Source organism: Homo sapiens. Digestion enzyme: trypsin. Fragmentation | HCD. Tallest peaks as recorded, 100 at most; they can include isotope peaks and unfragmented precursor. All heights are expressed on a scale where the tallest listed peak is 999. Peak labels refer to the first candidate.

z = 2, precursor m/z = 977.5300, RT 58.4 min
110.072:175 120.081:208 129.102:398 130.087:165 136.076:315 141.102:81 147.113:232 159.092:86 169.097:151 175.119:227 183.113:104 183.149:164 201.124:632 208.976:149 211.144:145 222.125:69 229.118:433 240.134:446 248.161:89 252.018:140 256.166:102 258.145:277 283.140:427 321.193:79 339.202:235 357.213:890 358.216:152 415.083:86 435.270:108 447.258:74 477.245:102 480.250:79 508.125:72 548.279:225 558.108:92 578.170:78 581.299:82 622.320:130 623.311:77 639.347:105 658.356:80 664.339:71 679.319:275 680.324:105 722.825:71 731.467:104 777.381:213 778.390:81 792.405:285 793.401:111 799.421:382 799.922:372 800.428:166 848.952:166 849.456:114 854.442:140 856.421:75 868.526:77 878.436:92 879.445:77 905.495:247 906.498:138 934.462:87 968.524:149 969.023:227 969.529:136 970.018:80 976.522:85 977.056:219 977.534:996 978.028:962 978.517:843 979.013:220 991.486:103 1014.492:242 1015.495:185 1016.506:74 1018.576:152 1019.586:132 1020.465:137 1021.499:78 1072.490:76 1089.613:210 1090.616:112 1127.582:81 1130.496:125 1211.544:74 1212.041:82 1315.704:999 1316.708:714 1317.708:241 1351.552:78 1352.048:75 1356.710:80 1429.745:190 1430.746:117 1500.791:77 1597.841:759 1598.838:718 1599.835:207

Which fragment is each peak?
175.119 y1
477.245 y4
548.279 y5
679.319 y6
792.405 y7
905.495 y8
1018.576 y9
1089.613 y10
1315.704 y12
658.356 y12++
1429.745 y13
1500.791 y14
1597.841 y15
799.421 y15++
848.952 y16++
258.145 b2
357.213 b3
639.347 b6
240.134 b2-H2O
339.202 b3-H2O
622.320 b6-NH3
968.524 p-H2O++
969.023 p-NH3++
141.102 internal PA-CO
169.097 internal PA
283.140 internal PAN
358.216 internal LLM
680.324 y6 M+1
793.401 y7 M+1
799.922 y15++ M+1
800.428 y15++ M+2
849.456 y16++ M+1
906.498 y8 M+1
969.529 p-NH3++ M+1
1019.586 y9 M+1
1090.616 y10 M+1
1316.708 y12 M+1
1317.708 y12 M+2
1430.746 y13 M+1
1598.838 y15 M+1
1599.835 y15 M+2

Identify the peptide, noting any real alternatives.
{"EKVPANPEALLLMASSQR": "near certain, 99%"}

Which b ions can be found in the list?
b2, b3 and b6.